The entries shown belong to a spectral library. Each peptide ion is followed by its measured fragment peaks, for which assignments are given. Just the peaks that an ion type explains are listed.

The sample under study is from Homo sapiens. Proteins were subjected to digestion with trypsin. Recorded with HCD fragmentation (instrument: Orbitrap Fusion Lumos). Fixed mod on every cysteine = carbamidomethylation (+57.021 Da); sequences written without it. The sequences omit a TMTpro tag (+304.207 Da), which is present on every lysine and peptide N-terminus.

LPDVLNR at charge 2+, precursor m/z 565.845
175.119, Intensität 27 (y_1)
213.087, Intensität 8 (PD internal)
272.135, Intensität 15 (y_2-17)
305.214, Intensität 15 (intact tag)
312.155, Intensität 13 (PDV internal)
390.303, Intensität 15 (a_1)
418.298, Intensität 47 (b_1)
425.239, Intensität 6 (PDVL internal)
501.313, Intensität 100 (y_4)
557.331, Intensität 6 (precursor-17^2+)
630.377, Intensität 49 (b_3)
696.365, Intensität 11 (y_6-17)
713.392, Intensität 42 (y_6)
729.445, Intensität 25 (b_4)
842.527, Intensität 8 (b_5)
Confidence: firm, 99%

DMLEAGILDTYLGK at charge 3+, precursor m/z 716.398
136.075, Intensität 12 (imm Y)
217.081, Intensität 4 (DT internal)
229.117, Intensität 3 (LD internal)
305.213, Intensität 2 (intact tag)
312.154, Intensität 9 (LDT-18 internal)
330.165, Intensität 3 (LDT internal)
420.240, Intensität 5 (b_1)
451.319, Intensität 12 (y_1)
508.340, Intensität 64 (y_2)
551.280, Intensität 7 (b_2)
621.424, Intensität 37 (y_3)
664.364, Intensität 14 (b_3)
784.487, Intensität 10 (y_4)
793.406, Intensität 25 (b_4)
864.443, Intensität 16 (b_5)
885.535, Intensität 5 (y_5)
903.454, Intensität 4 (b_6-18)
921.465, Intensität 100 (b_6)
1000.561, Intensität 6 (y_6)
1006.553, Intensität 6 (a_7)
1034.548, Intensität 36 (b_7)
1113.645, Intensität 3 (y_7)
1147.631, Intensität 6 (b_8)
1262.660, Intensität 4 (b_9)
1345.694, Intensität 7 (b_10-18)
Confidence: firm, 99%

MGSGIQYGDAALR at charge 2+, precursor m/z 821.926
136.075, Intensität 18 (imm Y)
158.092, Intensität 10 (y_1-17)
175.118, Intensität 44 (y_1)
271.176, Intensität 10 (y_2-17)
305.214, Intensität 13 (intact tag)
408.259, Intensität 7 (a_1)
430.276, Intensität 100 (y_4)
436.254, Intensität 14 (b_1)
637.328, Intensität 20 (b_4)
750.412, Intensität 11 (b_5)
878.470, Intensität 15 (b_6)
1207.602, Intensität 8 (y_12)
Confidence: firm, 99%

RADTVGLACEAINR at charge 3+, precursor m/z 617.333
175.118, Intensität 33 (y_1)
272.135, Intensität 16 (y_2-17)
324.193, Intensität 100 (b_3^2+)
361.117, Intensität 12 (ACE internal)
374.717, Intensität 14 (b_4^2+)
452.762, Intensität 20 (b_6^2+)
473.282, Intensität 39 (y_4)
509.304, Intensität 21 (b_7^2+)
544.822, Intensität 24 (b_8^2+)
602.324, Intensität 20 (y_5)
611.330, Intensität 14 (precursor-18^3+)
624.837, Intensität 21 (b_9^2+)
689.358, Intensität 43 (b_10^2+)
724.876, Intensität 40 (b_11^2+)
731.400, Intensität 15 (b_4-17)
762.354, Intensität 46 (y_6)
833.391, Intensität 57 (y_7)
887.488, Intensität 19 (b_6-17)
904.515, Intensität 13 (b_6)
946.474, Intensität 14 (y_8)
1003.495, Intensität 63 (y_9)
1102.563, Intensität 19 (y_10)
1203.610, Intensität 87 (y_11)
1389.673, Intensität 16 (y_13)
Confidence: firm, 99%

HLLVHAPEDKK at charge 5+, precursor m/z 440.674
181.108, Intensität 10 (HA-28 internal)
199.107, Intensität 17 (PE-28 internal)
209.103, Intensität 21 (HA internal)
209.139, Intensität 12 (VH-28 internal)
221.640, Intensität 21 (b_1^2+)
227.102, Intensität 10 (PE internal)
237.134, Intensität 12 (VH internal)
278.182, Intensität 45 (b_2^2+)
302.194, Intensität 21 (b_5^3+)
305.214, Intensität 26 (intact tag)
308.171, Intensität 11 (VHA internal)
334.724, Intensität 54 (b_3^2+)
342.129, Intensität 12 (PED internal)
350.218, Intensität 13 (LVH internal)
384.258, Intensität 23 (b_4^2+)
408.920, Intensität 22 (y_5^3+)
414.279, Intensität 17 (a_1)
442.315, Intensität 26 (y_2^2+)
451.320, Intensität 37 (y_1)
452.788, Intensität 33 (b_5^2+)
488.306, Intensität 14 (b_6^2+)
499.828, Intensität 54 (y_3^2+)
555.357, Intensität 59 (b_2)
564.350, Intensität 62 (y_4^2+)
612.876, Intensität 91 (y_5^2+)
648.395, Intensität 18 (y_6^2+)
668.442, Intensität 75 (b_3)
739.515, Intensität 11 (a_4)
767.510, Intensität 100 (b_4)
Confidence: firm, 99%

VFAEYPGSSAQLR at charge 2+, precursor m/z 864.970
175.119, Intensität 68 (y_1)
287.135, Intensität 16 (SAQ internal)
305.214, Intensität 100 (intact tag)
376.287, Intensität 42 (a_1)
404.282, Intensität 83 (b_1)
528.241, Intensität 16 (PGSSAQ internal)
551.351, Intensität 26 (b_2)
622.387, Intensität 26 (b_3)
723.434, Intensität 17 (a_4)
751.429, Intensität 59 (b_4)
798.408, Intensität 45 (y_8-17)
815.434, Intensität 64 (y_8)
914.494, Intensität 47 (b_5)
978.497, Intensität 90 (y_9)
1107.541, Intensität 23 (y_10)
1178.576, Intensität 47 (y_11)
1325.645, Intensität 98 (y_12)
Confidence: good, 90%